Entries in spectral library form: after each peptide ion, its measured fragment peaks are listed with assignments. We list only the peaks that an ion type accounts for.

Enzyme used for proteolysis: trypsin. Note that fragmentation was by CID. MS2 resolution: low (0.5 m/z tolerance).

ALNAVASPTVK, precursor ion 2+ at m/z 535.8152
602.2 [100] = y6
469.2 [83] = b5
444.1 [65] = y4
526.4 [58] = parent-18(2+)
701.2 [41] = y7
603.1 [29] = y6+i
370.1 [29] = b4
702.2 [21] = y7+i
531.1 [21] = y5
470.2 [20] = b5+i
299.1 [14] = b3
347.1 [11] = y3
609.1 [10] = b7-18
886.4 [7] = y9
427.2 [6] = y4-17
Confidence: 99%